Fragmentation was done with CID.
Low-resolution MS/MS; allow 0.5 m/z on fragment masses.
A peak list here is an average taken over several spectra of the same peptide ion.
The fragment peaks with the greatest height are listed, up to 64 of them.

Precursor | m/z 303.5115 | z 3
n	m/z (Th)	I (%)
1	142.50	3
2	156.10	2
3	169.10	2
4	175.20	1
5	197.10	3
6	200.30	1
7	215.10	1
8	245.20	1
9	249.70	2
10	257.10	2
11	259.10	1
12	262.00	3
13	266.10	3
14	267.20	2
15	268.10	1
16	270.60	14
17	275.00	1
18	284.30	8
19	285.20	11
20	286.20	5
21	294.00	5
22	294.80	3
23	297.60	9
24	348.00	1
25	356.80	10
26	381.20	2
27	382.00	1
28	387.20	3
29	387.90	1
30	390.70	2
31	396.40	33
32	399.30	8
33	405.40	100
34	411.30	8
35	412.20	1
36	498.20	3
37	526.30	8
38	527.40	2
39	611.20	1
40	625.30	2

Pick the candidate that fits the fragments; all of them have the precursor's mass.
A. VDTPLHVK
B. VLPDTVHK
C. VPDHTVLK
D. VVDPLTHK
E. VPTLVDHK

Chosen: E (VPTLVDHK). Matches (b and y ions) = 6 for A, 6 for B, 4 for C, 8 for D and 13 for E.

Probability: 0.99
Ion assignments:
- 284.30: y2
- 142.50: y2(2+)
- 399.30: y3
- 498.20: y4
- 356.80: y6(2+)
- 405.40: y7(2+)
- 270.60: y7(3+)
- 197.10: b2
- 411.30: b4
- 266.10: y2-H2O
- 381.20: y3-H2O
- 396.40: y7-H2O(2+)
- 412.20: b4 M+1